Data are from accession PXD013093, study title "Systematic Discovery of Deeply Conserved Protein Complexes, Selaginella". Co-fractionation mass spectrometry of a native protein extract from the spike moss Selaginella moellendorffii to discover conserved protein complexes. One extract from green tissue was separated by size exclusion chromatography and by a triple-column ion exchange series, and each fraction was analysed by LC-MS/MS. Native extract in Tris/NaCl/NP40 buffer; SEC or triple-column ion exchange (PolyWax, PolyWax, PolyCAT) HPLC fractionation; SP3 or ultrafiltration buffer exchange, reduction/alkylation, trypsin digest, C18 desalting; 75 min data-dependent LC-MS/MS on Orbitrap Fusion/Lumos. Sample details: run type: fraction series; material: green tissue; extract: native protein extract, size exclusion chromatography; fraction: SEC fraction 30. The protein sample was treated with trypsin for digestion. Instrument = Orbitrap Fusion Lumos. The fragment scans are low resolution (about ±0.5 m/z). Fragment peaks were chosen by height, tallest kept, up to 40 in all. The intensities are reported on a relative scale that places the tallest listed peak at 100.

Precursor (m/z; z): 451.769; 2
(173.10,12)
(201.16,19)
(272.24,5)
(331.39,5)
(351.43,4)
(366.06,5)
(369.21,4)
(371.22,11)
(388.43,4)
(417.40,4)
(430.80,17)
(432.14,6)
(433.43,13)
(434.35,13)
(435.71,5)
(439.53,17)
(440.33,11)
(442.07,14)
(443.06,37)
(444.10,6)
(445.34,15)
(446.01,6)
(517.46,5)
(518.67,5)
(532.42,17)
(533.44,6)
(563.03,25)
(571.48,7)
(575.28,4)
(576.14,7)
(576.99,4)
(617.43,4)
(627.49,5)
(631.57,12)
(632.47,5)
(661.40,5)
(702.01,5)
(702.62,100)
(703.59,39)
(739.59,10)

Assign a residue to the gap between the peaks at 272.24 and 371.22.
Taking the difference yields 98.98, in agreement with valine (V), residue mass 99.07.

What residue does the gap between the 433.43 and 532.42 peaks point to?
Subtraction gives 98.99, which matches the residue mass of valine (V) (99.07).

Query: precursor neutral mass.
The expression (m/z − 1.00728) × 2 evaluates to 901.523 Da.

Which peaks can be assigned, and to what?
433.43 (y5); 532.42 (y6 +V); 631.57 (y7 +V); 702.62 (y8 +A); 201.16 (b2 +TV); 272.24 (b3 +A); 371.22 (b4 +V); 571.48 (b6 +VT); 173.10 (a2); 443.06 (parent-H2O 2+); 533.44 (y6 13C); 632.47 (y7 13C); 703.59 (y8 13C)

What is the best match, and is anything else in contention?
- TVAVVTGAGK | 99%

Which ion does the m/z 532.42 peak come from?
Peak m/z 532.42 -> y6: the last 6 residues (VTGAGK), charge 1+.

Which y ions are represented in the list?
y5, y6, y7 and y8.

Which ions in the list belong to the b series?
b2, b3, b4 and b6.

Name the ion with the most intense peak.
It is y8 at m/z 702.62: the last 8 residues (AVVTGAGK), charge 1+.